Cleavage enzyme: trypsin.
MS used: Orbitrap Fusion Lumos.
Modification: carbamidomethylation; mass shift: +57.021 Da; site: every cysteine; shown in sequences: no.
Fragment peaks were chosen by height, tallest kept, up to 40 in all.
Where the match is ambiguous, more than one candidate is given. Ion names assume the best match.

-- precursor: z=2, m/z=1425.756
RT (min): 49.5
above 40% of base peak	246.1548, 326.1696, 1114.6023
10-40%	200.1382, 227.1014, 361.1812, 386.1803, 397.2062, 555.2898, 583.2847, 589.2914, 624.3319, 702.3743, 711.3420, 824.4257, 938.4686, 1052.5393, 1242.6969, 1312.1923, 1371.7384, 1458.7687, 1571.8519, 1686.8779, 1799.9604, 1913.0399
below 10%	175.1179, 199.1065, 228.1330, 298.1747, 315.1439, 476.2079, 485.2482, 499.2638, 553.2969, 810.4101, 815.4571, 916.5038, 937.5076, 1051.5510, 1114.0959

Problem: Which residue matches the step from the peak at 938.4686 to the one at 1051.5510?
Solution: A gap of 113.0824 fits leucine or isoleucine (L/I), residue mass 113.0841.

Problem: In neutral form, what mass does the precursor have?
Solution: 2849.497 Da = 2 × (m/z − 1.00728).

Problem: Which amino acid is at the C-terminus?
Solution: Arginine, R.

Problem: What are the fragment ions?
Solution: 175.1179 is y1, 246.1548 is y2, 361.1812 is y3, 476.2079 is y4, 589.2914 is y5, 702.3743 is y6, 815.4571 is y7, 916.5038 is y8, 1114.6023 is y10, 1242.6969 is y11, 1371.7384 is y12, 1458.7687 is y13, 1571.8519 is y14, 1686.8779 is y15, 1799.9604 is y16, 1913.0399 is y17, 1114.0959 is y19++, 1312.1923 is y23++, 228.1330 is b2, 553.2969 is b5, 624.3319 is b6, 810.4101 is b7, 938.4686 is b8, 1051.5510 is b9, 200.1382 is a2, 199.1065 is int PT, 227.1014 is int PE, 315.1439 is int WQ, 326.1696 is int PEV, 386.1803 is int AWQ, 397.2062 is int PEVA, 485.2482 is int VAWQ, 499.2638 is int AWQI, 583.2847 is int PEVAW, 711.3420 is int PEVAWQ

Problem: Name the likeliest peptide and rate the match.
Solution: NIPEVAWQILDLSEKPTTLILDDAR 99%

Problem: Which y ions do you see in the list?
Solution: y1, y2, y3, y4, y5, y6, y7, y8, y10, y11, y12, y13, y14, y15, y16, y17, y19 and y23.